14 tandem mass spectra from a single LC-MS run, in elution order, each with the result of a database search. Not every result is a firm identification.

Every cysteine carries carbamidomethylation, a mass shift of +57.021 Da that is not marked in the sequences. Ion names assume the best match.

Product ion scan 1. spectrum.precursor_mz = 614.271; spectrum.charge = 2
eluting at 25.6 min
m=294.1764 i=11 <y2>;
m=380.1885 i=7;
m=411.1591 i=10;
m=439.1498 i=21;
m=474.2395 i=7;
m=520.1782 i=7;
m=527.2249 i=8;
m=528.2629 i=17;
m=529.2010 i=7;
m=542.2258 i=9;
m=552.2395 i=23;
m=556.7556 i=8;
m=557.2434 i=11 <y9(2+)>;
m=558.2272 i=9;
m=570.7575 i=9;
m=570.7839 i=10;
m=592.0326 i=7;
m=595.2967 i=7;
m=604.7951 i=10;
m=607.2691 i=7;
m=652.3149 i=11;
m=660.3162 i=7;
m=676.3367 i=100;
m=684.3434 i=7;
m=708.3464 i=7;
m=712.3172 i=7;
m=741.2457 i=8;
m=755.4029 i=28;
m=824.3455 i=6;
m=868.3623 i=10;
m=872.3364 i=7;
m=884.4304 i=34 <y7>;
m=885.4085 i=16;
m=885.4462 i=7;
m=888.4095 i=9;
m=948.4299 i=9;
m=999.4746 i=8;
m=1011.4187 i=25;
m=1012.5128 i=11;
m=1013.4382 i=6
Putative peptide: NN(deam)NSNQNFFK (15%); or N(deam)NNSNQNFFK (15%); or NNNSNQN(deam)FFK (10%); or NNNSNQ(deam)NFFK (5%)

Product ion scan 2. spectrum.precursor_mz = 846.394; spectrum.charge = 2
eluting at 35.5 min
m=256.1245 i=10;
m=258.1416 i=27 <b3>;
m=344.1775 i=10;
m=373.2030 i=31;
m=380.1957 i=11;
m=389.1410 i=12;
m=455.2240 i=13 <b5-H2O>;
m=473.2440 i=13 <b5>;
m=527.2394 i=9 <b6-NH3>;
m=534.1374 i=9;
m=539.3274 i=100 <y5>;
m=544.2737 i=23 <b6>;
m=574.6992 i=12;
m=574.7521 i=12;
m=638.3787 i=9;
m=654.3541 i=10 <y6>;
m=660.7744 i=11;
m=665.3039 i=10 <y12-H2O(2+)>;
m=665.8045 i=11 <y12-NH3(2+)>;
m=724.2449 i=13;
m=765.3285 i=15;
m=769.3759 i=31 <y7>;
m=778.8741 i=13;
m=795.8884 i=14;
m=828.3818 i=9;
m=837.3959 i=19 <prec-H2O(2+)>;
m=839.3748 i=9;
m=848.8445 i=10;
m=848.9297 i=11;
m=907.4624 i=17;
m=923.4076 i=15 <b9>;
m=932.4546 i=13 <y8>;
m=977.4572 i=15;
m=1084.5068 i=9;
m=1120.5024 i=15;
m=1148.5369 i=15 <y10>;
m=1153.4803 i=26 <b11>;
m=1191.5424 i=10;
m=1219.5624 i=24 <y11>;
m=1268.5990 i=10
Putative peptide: SGISQASEYDDPPGLR (90%)
Calculated mass: 1690.7798 Da | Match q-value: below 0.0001 | Protein: CCR4-NOT transcription complex subunit 1 (CNOT1, A5YKK6) | Protein positions: 1834-1849 | Order taken from the database: S1-I3, S4-Q5, S7-E8, P12-R16

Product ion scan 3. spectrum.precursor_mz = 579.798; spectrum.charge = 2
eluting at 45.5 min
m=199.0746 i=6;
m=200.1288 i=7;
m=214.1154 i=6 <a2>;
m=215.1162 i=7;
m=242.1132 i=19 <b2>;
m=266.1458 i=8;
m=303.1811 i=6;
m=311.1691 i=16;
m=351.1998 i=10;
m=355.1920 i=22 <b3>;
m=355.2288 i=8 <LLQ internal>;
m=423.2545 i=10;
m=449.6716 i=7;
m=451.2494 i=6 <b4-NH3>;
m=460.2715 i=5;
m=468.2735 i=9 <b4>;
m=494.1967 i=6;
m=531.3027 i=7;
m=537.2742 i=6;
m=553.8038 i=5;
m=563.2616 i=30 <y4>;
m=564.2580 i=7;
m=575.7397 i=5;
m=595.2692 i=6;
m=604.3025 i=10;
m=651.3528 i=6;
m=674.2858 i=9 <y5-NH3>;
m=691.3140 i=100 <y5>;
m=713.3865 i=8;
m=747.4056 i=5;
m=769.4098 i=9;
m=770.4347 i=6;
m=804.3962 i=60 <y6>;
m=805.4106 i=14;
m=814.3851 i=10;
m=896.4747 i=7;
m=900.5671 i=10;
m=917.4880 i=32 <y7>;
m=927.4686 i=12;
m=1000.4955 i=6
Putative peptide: (+26)-TNLLQVCER (80%)

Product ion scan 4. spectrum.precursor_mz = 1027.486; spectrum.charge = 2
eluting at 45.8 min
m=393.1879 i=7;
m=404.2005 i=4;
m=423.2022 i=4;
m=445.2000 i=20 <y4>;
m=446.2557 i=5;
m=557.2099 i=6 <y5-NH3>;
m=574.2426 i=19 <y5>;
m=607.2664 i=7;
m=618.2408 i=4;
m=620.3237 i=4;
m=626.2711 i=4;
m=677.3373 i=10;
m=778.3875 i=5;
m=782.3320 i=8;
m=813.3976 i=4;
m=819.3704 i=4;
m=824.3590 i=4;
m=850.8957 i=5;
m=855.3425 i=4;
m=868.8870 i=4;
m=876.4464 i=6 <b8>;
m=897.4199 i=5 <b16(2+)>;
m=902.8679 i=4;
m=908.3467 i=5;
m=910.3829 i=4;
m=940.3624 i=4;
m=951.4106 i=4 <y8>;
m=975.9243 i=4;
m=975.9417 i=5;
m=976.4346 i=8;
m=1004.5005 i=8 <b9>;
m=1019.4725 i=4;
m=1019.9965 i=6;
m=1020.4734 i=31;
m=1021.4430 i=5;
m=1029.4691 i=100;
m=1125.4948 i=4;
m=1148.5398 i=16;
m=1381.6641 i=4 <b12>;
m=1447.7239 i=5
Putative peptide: GIYKDDIAQVDYVEPSQN (90%)
Calculated mass: 2052.9640 Da | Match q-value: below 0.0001 | Protein: Transcription elongation factor SPT5 (SUPT5H, O00267) | Protein positions: 284-301 | Order taken from the database: G1-A8, D11-Y12, P15-S16, Q17-N18

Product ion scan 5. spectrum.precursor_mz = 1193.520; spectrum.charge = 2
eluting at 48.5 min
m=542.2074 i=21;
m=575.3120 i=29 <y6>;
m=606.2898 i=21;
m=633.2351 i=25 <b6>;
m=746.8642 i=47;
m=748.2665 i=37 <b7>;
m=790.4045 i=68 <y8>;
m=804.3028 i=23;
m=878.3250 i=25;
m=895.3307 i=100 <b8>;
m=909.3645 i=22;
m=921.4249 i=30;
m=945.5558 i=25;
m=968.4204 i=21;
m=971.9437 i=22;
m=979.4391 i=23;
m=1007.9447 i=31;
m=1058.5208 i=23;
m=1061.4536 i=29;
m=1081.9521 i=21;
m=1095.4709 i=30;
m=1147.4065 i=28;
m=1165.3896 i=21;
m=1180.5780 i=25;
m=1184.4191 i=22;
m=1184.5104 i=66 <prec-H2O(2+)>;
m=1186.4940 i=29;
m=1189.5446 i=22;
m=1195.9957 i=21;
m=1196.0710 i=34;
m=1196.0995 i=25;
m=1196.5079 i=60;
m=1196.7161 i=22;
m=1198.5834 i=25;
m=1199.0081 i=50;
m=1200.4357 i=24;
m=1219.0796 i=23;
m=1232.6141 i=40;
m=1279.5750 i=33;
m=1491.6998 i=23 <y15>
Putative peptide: DDVDTSDFPVSSAEMSQGTNVGK (60%)

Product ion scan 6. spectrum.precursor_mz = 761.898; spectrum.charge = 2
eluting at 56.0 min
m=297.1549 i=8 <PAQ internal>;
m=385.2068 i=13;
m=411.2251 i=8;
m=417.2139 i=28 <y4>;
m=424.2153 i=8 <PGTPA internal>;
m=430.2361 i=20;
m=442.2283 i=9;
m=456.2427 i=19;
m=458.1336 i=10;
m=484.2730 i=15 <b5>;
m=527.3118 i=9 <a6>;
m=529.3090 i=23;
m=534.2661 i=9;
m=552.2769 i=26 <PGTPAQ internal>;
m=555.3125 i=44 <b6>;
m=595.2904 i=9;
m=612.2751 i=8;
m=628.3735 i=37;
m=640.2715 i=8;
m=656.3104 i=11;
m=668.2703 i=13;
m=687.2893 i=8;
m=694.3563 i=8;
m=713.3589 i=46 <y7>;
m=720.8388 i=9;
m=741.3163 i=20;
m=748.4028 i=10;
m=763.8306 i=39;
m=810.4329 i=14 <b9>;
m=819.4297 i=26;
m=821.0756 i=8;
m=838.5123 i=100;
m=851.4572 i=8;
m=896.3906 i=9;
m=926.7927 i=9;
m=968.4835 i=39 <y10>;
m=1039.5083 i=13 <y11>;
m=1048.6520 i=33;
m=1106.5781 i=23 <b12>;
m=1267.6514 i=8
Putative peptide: LEVAAAPGTPAQPVAM (90%)
Calculated mass: 1521.7861 Da | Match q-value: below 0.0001 | Protein: COMM domain-containing protein 4 (COMMD4, Q9H0A8) | Protein positions: 159-174 | Order taken from the database: L1-A5, P7-T9, P10-Q12, P13-M16

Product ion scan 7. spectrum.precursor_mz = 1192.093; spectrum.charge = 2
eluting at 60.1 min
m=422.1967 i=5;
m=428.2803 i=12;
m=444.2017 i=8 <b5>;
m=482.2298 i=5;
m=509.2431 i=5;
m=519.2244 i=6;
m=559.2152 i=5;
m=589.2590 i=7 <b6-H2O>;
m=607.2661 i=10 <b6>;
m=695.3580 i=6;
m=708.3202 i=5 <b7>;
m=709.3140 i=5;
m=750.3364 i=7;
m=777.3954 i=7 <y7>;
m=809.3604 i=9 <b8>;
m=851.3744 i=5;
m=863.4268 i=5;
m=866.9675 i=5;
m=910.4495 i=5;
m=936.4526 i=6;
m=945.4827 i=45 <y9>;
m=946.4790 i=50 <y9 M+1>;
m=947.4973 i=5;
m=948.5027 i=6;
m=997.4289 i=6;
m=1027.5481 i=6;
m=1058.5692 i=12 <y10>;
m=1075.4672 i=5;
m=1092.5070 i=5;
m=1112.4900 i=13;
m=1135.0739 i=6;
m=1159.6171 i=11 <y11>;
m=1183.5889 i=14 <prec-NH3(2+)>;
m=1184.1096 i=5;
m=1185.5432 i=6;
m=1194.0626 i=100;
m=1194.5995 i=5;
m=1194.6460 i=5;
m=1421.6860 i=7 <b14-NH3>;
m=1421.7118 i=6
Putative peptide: ASGDLYTTSSQLTLPATQCLAGK (90%)
Calculated mass: 2382.1737 Da | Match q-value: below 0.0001 | Protein: Immunoglobulin heavy constant alpha 1 (IGHA1, P01876) | Protein positions: 59-81 | Order taken from the database: A1-L5, S9-L12, P15-A16, T17-K23

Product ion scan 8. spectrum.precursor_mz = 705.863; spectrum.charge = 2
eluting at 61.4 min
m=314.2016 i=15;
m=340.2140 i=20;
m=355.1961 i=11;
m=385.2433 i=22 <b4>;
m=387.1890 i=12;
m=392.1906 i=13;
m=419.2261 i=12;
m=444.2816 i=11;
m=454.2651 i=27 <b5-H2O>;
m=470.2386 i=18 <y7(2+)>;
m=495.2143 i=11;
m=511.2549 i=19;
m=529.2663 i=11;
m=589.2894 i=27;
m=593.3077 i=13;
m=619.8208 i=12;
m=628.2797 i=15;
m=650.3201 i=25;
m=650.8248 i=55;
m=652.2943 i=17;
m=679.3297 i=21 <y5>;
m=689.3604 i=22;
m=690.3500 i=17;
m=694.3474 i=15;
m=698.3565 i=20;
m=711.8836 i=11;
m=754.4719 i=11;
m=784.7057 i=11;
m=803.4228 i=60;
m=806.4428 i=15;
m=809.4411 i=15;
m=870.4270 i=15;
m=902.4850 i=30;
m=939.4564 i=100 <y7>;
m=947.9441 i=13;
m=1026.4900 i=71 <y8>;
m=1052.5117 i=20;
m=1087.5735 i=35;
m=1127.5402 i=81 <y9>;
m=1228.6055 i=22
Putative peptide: ALVTSPYELDFR (80%)

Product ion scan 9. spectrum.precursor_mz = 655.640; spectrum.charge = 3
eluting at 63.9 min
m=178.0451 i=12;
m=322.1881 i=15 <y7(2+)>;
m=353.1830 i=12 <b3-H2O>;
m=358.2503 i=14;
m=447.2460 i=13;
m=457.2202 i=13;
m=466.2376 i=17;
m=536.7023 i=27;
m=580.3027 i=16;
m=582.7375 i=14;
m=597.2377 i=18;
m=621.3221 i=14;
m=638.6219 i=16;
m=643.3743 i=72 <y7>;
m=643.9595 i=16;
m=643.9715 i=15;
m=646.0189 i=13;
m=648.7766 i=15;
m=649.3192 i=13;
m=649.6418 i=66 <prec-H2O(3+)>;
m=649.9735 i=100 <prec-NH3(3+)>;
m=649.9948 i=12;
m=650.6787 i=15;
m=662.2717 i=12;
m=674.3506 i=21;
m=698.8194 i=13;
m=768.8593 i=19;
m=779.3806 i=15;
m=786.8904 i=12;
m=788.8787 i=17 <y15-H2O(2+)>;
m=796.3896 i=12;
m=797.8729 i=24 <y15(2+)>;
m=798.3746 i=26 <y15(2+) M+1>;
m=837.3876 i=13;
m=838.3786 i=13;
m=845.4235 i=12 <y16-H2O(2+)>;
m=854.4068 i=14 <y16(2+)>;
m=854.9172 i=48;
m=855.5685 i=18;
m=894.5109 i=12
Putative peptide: EQLAQAMFDHIPVGVGSK plus a calcium ion in place of two protons (+37.947 Da), site not determined (35%)

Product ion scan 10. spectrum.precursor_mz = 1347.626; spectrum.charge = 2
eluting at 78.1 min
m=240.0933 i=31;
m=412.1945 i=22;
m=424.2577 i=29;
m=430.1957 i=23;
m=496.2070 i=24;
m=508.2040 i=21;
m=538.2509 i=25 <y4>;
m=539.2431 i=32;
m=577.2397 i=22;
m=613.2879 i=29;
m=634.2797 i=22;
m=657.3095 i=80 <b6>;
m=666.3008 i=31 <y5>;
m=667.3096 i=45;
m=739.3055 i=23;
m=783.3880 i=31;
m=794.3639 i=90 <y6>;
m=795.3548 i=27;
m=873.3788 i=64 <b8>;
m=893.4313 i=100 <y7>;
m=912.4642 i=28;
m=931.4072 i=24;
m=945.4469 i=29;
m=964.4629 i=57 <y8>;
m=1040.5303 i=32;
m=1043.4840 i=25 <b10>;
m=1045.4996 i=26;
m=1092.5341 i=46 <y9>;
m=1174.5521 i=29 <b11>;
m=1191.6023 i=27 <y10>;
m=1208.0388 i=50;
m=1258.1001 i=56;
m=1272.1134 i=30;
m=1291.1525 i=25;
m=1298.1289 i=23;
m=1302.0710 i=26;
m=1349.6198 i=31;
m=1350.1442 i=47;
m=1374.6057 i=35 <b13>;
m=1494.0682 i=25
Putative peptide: VAEDLESEGLMAEEVQAVQQQEVY (99%)
Calculated mass: 2693.2378 Da | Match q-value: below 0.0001 | Protein: Spectrin alpha chain, non-erythrocytic 1 (SPTAN1, Q13813) | Protein positions: 1153-1176 | Order taken from the database: V1-E6, S7-E8, G9-L10, A12-E13, Q21-Y24

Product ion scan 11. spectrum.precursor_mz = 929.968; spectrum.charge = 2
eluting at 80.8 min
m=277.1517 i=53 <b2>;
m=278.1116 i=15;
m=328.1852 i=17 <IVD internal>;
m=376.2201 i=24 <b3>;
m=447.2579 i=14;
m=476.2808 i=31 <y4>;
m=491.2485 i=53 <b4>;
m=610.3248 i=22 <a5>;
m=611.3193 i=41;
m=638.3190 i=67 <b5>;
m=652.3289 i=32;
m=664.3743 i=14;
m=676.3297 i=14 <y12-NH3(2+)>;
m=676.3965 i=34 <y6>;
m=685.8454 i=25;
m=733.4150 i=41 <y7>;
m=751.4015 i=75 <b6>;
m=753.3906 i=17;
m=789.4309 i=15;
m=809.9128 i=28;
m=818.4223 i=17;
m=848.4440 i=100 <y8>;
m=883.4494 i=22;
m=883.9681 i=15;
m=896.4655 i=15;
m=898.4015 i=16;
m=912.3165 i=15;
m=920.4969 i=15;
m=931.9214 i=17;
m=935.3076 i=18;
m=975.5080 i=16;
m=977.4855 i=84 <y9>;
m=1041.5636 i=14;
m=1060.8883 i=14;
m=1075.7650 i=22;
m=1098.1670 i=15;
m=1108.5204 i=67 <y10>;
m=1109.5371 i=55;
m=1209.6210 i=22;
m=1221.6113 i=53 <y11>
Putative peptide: YIVDFLMEN(deam)GSITSIR (99%)
Calculated mass: 1857.9183 Da | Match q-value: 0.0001 | Protein: Translation initiation factor eIF2B subunit gamma (EIF2B3, Q9NR50) | Protein positions: 210-225 | Order taken from the database: Y1-I2, S11-I12, T13-R16

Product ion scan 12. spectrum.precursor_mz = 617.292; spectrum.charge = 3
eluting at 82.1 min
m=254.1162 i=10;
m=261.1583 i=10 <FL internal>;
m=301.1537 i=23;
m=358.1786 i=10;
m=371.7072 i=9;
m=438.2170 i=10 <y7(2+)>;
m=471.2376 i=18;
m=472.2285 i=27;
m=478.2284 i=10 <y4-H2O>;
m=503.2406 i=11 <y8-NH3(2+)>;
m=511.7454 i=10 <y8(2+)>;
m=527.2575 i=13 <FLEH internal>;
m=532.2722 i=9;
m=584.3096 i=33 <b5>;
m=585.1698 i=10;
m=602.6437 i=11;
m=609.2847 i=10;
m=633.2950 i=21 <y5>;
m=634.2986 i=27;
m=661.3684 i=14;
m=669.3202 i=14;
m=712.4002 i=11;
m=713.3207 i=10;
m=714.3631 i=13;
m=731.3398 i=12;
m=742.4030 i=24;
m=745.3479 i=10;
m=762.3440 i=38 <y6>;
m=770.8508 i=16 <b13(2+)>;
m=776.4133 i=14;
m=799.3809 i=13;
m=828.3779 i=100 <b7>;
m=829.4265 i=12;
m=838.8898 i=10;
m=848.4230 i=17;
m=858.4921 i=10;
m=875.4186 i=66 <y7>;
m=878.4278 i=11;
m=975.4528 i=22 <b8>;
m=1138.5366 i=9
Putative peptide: M(ox)LD(-h2o)LLEDFLEHEGYK (25%); or M(ox)LDLLED(-h2o)FLEHEGYK (10%)

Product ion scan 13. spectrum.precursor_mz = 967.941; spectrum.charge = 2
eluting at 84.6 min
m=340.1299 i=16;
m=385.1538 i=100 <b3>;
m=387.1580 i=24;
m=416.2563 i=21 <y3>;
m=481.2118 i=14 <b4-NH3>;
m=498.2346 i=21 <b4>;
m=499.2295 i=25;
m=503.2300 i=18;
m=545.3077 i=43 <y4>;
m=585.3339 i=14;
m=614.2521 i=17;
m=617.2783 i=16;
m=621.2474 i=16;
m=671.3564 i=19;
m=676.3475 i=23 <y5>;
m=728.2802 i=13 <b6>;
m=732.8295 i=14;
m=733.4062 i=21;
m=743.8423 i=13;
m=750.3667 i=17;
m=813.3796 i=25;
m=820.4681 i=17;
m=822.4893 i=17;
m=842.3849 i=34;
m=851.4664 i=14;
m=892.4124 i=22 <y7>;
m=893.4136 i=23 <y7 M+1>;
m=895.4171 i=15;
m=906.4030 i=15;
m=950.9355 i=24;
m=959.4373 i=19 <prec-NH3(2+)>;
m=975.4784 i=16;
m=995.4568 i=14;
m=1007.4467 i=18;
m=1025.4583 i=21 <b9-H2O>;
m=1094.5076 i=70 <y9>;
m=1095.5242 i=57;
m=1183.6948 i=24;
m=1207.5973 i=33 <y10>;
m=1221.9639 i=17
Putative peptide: CQ(-nh3)LLDDLTTSEMEQLR (75%)

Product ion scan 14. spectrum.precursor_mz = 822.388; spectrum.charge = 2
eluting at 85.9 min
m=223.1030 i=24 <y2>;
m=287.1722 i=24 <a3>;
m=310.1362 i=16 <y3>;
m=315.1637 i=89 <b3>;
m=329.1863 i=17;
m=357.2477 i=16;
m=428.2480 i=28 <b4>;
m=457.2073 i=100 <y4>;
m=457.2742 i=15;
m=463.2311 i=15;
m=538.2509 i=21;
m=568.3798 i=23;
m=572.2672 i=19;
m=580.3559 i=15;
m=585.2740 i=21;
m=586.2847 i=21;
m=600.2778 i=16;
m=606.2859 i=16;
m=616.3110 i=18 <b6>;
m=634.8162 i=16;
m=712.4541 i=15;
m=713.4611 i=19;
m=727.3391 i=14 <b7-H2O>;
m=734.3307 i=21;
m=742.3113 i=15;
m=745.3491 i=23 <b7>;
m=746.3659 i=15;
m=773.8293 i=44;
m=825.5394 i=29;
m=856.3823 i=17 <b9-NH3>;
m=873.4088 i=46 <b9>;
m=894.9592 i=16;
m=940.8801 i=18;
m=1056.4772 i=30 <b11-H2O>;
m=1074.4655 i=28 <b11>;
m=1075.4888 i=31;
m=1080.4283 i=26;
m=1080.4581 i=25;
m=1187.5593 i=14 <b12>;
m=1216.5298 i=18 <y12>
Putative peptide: NSLLGMEGANSIFSGF (90%)
Calculated mass: 1642.7661 Da | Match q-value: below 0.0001 | Protein: Complement C1q subcomponent subunit B (C1QB, P02746) | Protein positions: 230-245 | Order taken from the database: N1-L3, G5-M6, G8-A9, N10-S11, G15-F16

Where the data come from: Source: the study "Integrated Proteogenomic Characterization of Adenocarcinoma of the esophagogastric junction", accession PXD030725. The sample was obtained from Homo sapiens. Digest: trypsin. What were the spectra measured on? autoflex.